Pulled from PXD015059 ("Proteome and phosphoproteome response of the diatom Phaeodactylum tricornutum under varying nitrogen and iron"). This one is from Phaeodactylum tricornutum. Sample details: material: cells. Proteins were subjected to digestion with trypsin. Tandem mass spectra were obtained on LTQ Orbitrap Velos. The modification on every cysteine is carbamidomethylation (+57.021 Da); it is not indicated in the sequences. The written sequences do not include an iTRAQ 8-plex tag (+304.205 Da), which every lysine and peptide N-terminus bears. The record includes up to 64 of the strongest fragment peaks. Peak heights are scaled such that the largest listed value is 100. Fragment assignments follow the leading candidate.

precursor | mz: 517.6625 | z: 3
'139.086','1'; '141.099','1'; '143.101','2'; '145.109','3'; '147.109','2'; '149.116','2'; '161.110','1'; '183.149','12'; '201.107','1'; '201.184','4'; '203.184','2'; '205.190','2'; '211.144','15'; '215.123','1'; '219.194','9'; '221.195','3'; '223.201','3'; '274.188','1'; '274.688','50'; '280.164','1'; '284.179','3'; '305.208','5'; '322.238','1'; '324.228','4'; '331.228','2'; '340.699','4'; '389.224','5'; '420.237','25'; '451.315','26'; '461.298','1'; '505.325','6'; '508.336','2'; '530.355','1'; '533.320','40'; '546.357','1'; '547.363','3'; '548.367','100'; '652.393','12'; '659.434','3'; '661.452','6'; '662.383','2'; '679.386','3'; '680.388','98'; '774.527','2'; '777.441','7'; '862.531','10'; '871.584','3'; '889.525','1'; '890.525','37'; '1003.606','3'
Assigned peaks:
y1 451.315
y2 548.367
y2^2 274.688
y3 661.452
y3^2 331.228
y4 774.527
y5 871.584
b1 420.237
b2 533.320
b3 680.388
b4 777.441
b5 890.525
b6 1003.606
y2-H2O 530.355
b3-H2O 662.383
a2 505.325
a3 652.393
a5 862.531
int(PL-CO) 183.149
int(PL) 211.144
int(PLL) 324.228
cleaved tag 305.208
Match: DLFPLLPK (0.99)
Molecular formula: C61[13C]14H123N15[15N]2O17
Monoisotopic mass: 1549.9693 Da
Precursor error: -2.4 ppm
Matched intensity: 87%
Bonds covered: 7 of 7
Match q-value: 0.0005
Observed mass: 1549.966 Da
Order not shown by the fragments: none